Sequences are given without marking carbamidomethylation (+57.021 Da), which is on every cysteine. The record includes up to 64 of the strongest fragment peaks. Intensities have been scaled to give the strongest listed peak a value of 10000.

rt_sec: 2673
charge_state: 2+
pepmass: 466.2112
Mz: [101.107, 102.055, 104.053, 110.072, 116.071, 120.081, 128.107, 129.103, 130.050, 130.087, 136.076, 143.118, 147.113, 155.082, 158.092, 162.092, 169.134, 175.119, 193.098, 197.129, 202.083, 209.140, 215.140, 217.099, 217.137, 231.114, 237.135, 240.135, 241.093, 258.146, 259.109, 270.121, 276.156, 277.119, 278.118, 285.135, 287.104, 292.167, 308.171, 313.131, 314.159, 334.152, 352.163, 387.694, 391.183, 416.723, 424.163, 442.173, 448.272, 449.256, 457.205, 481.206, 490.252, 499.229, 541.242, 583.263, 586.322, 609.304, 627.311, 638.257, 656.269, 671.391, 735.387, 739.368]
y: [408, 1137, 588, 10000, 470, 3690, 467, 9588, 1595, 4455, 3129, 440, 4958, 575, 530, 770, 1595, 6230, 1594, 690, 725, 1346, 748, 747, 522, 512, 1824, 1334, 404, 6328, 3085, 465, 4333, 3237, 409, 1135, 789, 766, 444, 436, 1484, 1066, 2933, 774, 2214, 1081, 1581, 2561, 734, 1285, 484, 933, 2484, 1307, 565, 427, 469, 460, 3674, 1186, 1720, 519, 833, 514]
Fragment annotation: 147.11 is y1 | 276.16 is y2 | 391.18 is y3 | 490.25 is y4 | 627.31 is y5 | 314.16 is y5^2 | 387.69 is y6^2 | 442.17 is b3 | 541.24 is b4 | 656.27 is b5 | 129.10 is y1-18 | 130.09 is y1-17 | 258.15 is y2-18 | 609.30 is y5-18 | 287.10 is b2-18 | 424.16 is b3-18 | 638.26 is b5-18 | 130.05 is a1 | 277.12 is a2 | 457.21 is precursor-18^2 | 209.14 is internal HV-28 | 237.14 is internal HV | 285.14 is internal FH | 352.16 is internal HVD | 481.21 is internal HVDE | 499.23 is internal FHVD | 101.11 is imm(K) | 102.06 is imm(E) | 110.07 is imm(H) | 120.08 is imm(F)
Sequence: (ac)-DFHVDEK
Reliability: 80%

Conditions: Organism of origin: Bombyx mori. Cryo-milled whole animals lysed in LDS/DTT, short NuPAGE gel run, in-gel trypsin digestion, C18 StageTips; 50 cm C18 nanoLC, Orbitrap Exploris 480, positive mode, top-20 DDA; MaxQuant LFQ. Sample conditions: material: whole animal; time: pupa, day 3 post-pupation; stage: pupa. Enzyme: trypsin. Note that the data were acquired on Orbitrap Exploris 480 with HCD fragmentation.